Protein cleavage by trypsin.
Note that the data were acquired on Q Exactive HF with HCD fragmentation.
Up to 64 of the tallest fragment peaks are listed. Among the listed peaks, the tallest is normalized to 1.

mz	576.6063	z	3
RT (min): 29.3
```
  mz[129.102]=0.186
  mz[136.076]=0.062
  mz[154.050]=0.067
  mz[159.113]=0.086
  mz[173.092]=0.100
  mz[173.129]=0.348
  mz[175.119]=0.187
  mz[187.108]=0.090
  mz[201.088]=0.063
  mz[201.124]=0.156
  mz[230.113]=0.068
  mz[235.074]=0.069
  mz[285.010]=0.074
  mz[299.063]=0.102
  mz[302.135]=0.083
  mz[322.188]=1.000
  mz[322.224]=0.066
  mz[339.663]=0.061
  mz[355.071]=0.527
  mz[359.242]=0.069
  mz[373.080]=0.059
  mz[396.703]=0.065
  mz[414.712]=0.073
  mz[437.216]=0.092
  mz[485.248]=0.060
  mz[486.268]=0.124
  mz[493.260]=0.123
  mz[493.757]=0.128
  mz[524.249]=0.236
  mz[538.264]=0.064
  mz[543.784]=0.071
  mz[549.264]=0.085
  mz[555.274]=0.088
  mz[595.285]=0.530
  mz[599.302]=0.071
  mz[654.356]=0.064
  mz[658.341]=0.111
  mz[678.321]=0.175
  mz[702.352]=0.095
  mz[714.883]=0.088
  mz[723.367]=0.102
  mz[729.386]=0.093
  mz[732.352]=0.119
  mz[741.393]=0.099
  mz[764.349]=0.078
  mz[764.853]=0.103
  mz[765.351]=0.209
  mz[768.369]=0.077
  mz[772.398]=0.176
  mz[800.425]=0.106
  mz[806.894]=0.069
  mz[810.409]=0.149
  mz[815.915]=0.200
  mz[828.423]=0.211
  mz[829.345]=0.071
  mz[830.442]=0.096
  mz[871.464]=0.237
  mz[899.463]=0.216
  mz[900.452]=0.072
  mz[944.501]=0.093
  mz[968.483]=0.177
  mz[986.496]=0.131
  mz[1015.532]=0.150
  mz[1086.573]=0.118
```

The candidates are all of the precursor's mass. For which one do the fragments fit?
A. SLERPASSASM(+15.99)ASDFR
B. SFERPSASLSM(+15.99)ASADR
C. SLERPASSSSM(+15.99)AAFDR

The answer is SLERPASSASM(+15.99)ASDFR, option A. Matched ions (b and y): 16 for A, 1 for B and 9 for C.

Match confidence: almost certain
Fragment assignments: 322.188 y2 | 595.285 y5 | 173.129 a2 | 871.464 a9 | 524.249 y4 | 899.463 b9 | 828.423 b8 | 765.351 y7-CH4SO | 175.119 y1 | 968.483 b10-H2O | 678.321 y6-CH4SO | 201.124 b2 | 810.409 b8-H2O | 986.496 b10 | 493.757 b10++ | 486.268 b4 | 732.352 y14-CH4SO++ | 800.425 a8 | 764.853 y14++ iso1 | 741.393 b7 | 437.216 y3 | 555.274 precursor-CH4SO+++ | 764.349 y14++ | 414.712 b8++ | 829.345 y7 | 235.074 int(SM(+15.99)) | 654.356 b6
Likely also present: VSDLTQAANKNNDALR, charge 3, m/z 577.30; its peaks: 187.108 b2 | 302.135 b3 | 359.242 y3 | 702.352 y6 | 1015.532 y9 | 1086.573 y10